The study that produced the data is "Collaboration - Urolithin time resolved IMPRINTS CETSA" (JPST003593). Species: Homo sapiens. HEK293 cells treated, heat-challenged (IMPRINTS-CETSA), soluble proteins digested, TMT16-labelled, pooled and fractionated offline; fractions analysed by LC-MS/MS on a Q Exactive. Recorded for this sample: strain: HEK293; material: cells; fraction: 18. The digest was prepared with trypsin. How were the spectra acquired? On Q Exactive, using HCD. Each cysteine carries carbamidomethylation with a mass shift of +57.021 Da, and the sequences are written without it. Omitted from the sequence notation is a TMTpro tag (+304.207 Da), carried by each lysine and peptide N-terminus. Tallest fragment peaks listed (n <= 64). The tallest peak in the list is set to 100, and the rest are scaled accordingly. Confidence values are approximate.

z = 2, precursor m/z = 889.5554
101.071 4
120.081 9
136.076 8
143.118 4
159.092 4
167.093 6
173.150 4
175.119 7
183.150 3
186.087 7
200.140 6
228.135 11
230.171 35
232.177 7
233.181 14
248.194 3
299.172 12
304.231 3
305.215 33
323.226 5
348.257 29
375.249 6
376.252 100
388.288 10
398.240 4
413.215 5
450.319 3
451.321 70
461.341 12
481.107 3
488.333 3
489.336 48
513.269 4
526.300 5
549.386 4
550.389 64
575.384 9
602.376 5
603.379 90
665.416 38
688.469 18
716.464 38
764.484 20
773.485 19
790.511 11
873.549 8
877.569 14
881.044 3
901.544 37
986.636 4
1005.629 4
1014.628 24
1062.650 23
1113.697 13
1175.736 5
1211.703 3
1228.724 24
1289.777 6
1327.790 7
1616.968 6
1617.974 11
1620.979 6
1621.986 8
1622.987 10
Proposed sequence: AINIGQLVDVK
Certainty: 99%
Modifications: only the fixed ones
Precursor mass error: +0.2 ppm
Bonds covered: 10 of 10
Protein: Protein RRP5 homolog (PDCD11, Q14690)
Location: 632-642
Residues the ladder does not order: none
Labelled peaks:
101.07 imm(Q)
186.09 internal GQ
200.14 internal IN-28
228.14 internal IN
299.17 internal IGQ
305.22 whole tag
348.26 a1
376.25 b1
398.24 internal INIG
413.22 internal NIGQ
451.32 y1
461.34 a2
489.34 b2
550.39 y2
575.38 a3
603.38 b3
665.42 y3
688.47 a4
716.46 b4
764.48 y4
773.49 b5
873.55 a6
877.57 y5
881.04 precursor-17(2+)
901.54 b6
986.64 a7
1005.63 y6
1014.63 b7
1062.65 y7
1113.70 b8
1175.74 y8
1211.70 b9-17
1228.72 b9
1289.78 y9
1327.79 b10